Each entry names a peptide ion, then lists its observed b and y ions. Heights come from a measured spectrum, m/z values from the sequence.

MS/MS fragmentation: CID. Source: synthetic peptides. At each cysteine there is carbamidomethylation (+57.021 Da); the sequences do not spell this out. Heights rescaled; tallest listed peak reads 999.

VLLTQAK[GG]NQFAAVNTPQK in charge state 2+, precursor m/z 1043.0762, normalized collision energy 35
{372.224, 669} "y3",
{427.292, 50} "b4",
{473.272, 290} "y4",
{488.267, 30} "y9²⁺",
{552.296, 80} "y10²⁺",
{555.350, 100} "b5",
{555.817, 40} "b9²⁺",
{587.315, 809} "y5",
{609.317, 70} "y11²⁺",
{626.387, 110} "b6",
{664.870, 30} "b11²⁺",
{686.383, 719} "y6",
{700.388, 30} "b12²⁺",
{730.386, 70} "y12²⁺",
{749.922, 20} "b13²⁺",
{757.420, 929} "y7",
{765.905, 100} "y13²⁺",
{806.944, 40} "b14²⁺",
{828.457, 809} "y8",
{829.934, 270} "y14²⁺",
{857.468, 90} "b15²⁺",
{868.525, 450} "b7",
{880.458, 729} "y15²⁺",
{905.994, 60} "b16²⁺",
{937.000, 360} "y16²⁺",
{970.023, 160} "b17²⁺",
{975.526, 849} "y9",
{982.568, 260} "b8",
{993.542, 140} "y17²⁺",
{1103.584, 360} "y10",
{1110.627, 240} "b9",
{1217.627, 999} "y11",
{1257.695, 320} "b10",
{1328.732, 440} "b11",
{1399.769, 390} "b12",
{1459.765, 559} "y12",
{1498.838, 689} "b13",
{1530.802, 549} "y13",
{1612.881, 340} "b14",
{1658.861, 140} "y14",
{1713.928, 490} "b15",
{1759.909, 60} "y15",
{1939.040, 10} "b17"

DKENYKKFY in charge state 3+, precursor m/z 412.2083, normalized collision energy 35
{182.081, 999} "y1",
{187.090, 74} "b3²⁺",
{244.129, 74} "b2",
{293.173, 222} "y4²⁺",
{329.150, 148} "y2",
{373.172, 185} "b3",
{389.690, 111} "b6²⁺",
{431.727, 370} "y6²⁺",
{453.738, 333} "b7²⁺",
{457.245, 185} "y3",
{487.215, 703} "b4",
{496.248, 962} "y7²⁺",
{527.272, 629} "b8²⁺",
{560.295, 185} "y8²⁺",
{585.340, 148} "y4",
{650.278, 37} "b5",
{778.373, 74} "b6"

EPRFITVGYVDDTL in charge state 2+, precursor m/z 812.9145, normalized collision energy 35
{348.177, 53} "y3",
{463.203, 131} "y4",
{532.282, 26} "b9²⁺",
{562.272, 526} "y5",
{581.816, 53} "b10²⁺",
{643.356, 263} "b5",
{696.843, 79} "b12²⁺",
{699.867, 79} "y12²⁺",
{725.335, 210} "y6",
{744.404, 184} "b6",
{747.367, 736} "b13²⁺",
{748.393, 79} "y13²⁺",
{782.357, 999} "y7",
{843.472, 526} "b7",
{881.425, 368} "y8",
{900.494, 53} "b8",
{982.473, 683} "y9",
{1063.557, 342} "b9",
{1095.557, 53} "y10",
{1162.625, 315} "b10",
{1242.625, 26} "y11",
{1277.652, 79} "b11",
{1392.679, 53} "b12"

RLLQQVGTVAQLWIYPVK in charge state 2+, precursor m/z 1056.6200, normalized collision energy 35
{343.234, 280} "y3",
{383.277, 10} "b3",
{498.303, 20} "b9²⁺",
{506.297, 360} "y4",
{511.335, 50} "b4",
{533.822, 40} "b10²⁺",
{597.851, 70} "b11²⁺",
{619.381, 100} "y5",
{639.394, 80} "b5",
{654.393, 190} "b12²⁺",
{659.382, 20} "y11²⁺",
{687.893, 10} "y12²⁺",
{737.427, 10} "y13²⁺",
{738.462, 220} "b6",
{747.433, 220} "b13²⁺",
{795.484, 80} "b7",
{803.975, 130} "b14²⁺",
{805.461, 220} "y6",
{885.507, 80} "b15²⁺",
{896.531, 80} "b8",
{918.545, 70} "y7",
{922.027, 60} "y16²⁺",
{934.033, 60} "b16²⁺",
{978.569, 20} "y17²⁺",
{983.567, 30} "b17²⁺",
{995.600, 210} "b9",
{1046.603, 40} "y8",
{1066.637, 130} "b10",
{1117.641, 100} "y9",
{1194.695, 180} "b11",
{1216.709, 40} "y10",
{1307.779, 440} "b12",
{1317.757, 20} "y11",
{1374.778, 70} "y12",
{1473.846, 30} "y13",
{1493.859, 310} "b13",
{1606.943, 709} "b14",
{1729.964, 10} "y15",
{1770.006, 999} "b15",
{1867.059, 10} "b16",
{1956.132, 20} "y17",
{1966.127, 20} "b17"

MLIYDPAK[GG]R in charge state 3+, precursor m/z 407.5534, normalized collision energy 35
{175.119, 30} "y1",
{244.651, 10} "y3²⁺",
{245.132, 240} "b2",
{293.177, 999} "y4²⁺",
{350.690, 50} "y5²⁺",
{358.216, 70} "b3",
{417.257, 120} "y2",
{432.222, 240} "y6²⁺",
{488.294, 769} "y3",
{521.279, 20} "b4",
{523.771, 20} "b8²⁺",
{545.306, 360} "y8²⁺",
{585.347, 70} "y4",
{636.306, 250} "b5",
{700.374, 70} "y5",
{733.359, 30} "b6",
{863.437, 10} "y6"

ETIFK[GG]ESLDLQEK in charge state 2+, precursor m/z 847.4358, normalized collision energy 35
{276.155, 90} "y2",
{344.182, 70} "b3",
{373.208, 20} "y6²⁺",
{404.214, 140} "y3",
{481.245, 10} "y8²⁺",
{491.250, 50} "b4",
{517.298, 500} "y4",
{602.314, 260} "y9²⁺",
{632.325, 719} "y5",
{645.832, 20} "b10²⁺",
{675.849, 609} "y10²⁺",
{732.391, 629} "y11²⁺",
{733.388, 240} "b5",
{745.409, 260} "y6",
{774.383, 50} "b12²⁺",
{782.914, 140} "y12²⁺",
{832.441, 729} "y7",
{862.430, 90} "b6",
{949.463, 70} "b7",
{961.484, 999} "y8",
{1062.547, 180} "b8",
{1177.573, 210} "b9",
{1203.622, 420} "y9",
{1290.658, 130} "b10",
{1350.690, 180} "y10",
{1418.716, 130} "b11",
{1463.774, 20} "y11",
{1547.759, 90} "b12"

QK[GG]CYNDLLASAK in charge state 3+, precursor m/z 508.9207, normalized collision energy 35
{218.150, 20} "y2",
{245.155, 20} "y5²⁺",
{301.697, 40} "y6²⁺",
{305.182, 80} "y3",
{347.652, 20} "b4²⁺",
{359.211, 30} "y7²⁺",
{371.204, 10} "b2",
{376.219, 480} "y4",
{404.674, 60} "b5²⁺",
{416.232, 40} "y8²⁺",
{462.187, 250} "b6²⁺",
{489.303, 999} "y5",
{497.764, 529} "y9²⁺",
{518.729, 110} "b7²⁺",
{531.234, 30} "b3",
{575.271, 180} "b8²⁺",
{577.779, 20} "y10²⁺",
{602.387, 290} "y6",
{610.790, 50} "b9²⁺",
{654.306, 20} "b10²⁺",
{689.825, 10} "b11²⁺",
{694.298, 20} "b4",
{698.848, 20} "y11²⁺",
{717.414, 220} "y7",
{808.341, 10} "b5",
{831.457, 30} "y8",
{923.368, 30} "b6",
{1036.452, 10} "b7"

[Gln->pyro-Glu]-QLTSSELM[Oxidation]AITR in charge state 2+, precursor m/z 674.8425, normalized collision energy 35
{225.123, 10} "b2",
{276.167, 999} "y2",
{326.171, 160} "b3",
{389.251, 340} "y3",
{413.203, 160} "b4",
{425.229, 50} "y7²⁺",
{460.288, 669} "y4",
{468.745, 50} "y8²⁺",
{500.235, 40} "b5",
{512.261, 180} "y9²⁺",
{562.784, 260} "y10²⁺",
{607.323, 470} "y5",
{619.326, 40} "y11²⁺",
{629.278, 280} "b6",
{720.407, 559} "y6",
{742.362, 270} "b7",
{849.450, 350} "y7",
{889.397, 440} "b8",
{936.482, 270} "y8",
{960.434, 390} "b9",
{1023.514, 80} "y9",
{1073.518, 979} "b10",
{1174.566, 200} "b11"

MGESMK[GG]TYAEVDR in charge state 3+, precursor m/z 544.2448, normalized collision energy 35
{175.119, 30} "y1",
{189.069, 40} "b2",
{259.632, 10} "y4²⁺",
{290.146, 70} "y2",
{295.151, 50} "y5²⁺",
{318.112, 90} "b3",
{376.682, 110} "y6²⁺",
{389.214, 280} "y3",
{405.144, 60} "b4",
{427.206, 110} "y7²⁺",
{440.189, 110} "b7²⁺",
{518.257, 699} "y4",
{521.720, 140} "b8²⁺",
{536.184, 90} "b5",
{548.275, 90} "y8²⁺",
{557.239, 60} "b9²⁺",
{589.294, 889} "y5",
{613.795, 200} "y9²⁺",
{621.760, 90} "b10²⁺",
{657.311, 180} "y10²⁺",
{671.294, 30} "b11²⁺",
{721.833, 150} "y11²⁺",
{728.808, 20} "b12²⁺",
{750.343, 999} "y12²⁺",
{752.357, 220} "y6",
{778.322, 100} "b6",
{853.405, 100} "y7",
{879.370, 90} "b7",
{1042.433, 30} "b8",
{1113.470, 10} "b9"

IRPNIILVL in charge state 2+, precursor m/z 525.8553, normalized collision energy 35
{231.170, 40} "y2",
{344.254, 10} "y3",
{354.232, 20} "b6²⁺",
{410.774, 240} "b7²⁺",
{460.308, 999} "b8²⁺",
{594.372, 20} "b5",
{707.456, 50} "b6",
{781.518, 10} "y7",
{820.540, 150} "b7",
{919.609, 30} "b8"

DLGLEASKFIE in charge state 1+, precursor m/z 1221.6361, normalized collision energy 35
{528.266, 30} "b5",
{536.308, 50} "y4",
{599.304, 90} "b6",
{623.340, 70} "y5",
{686.336, 120} "b7",
{694.377, 60} "y6",
{814.430, 130} "b8",
{823.420, 20} "y7",
{936.504, 10} "y8",
{961.499, 689} "b9",
{993.525, 60} "y9",
{1074.583, 999} "b10",
{1106.609, 200} "y10"

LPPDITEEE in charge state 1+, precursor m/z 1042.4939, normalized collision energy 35
{423.224, 300} "b4",
{507.193, 50} "y4",
{536.308, 430} "b5",
{620.277, 50} "y5",
{637.356, 170} "b6",
{735.304, 20} "y6",
{766.398, 679} "b7",
{832.357, 569} "y7",
{895.441, 999} "b8",
{929.410, 989} "y8"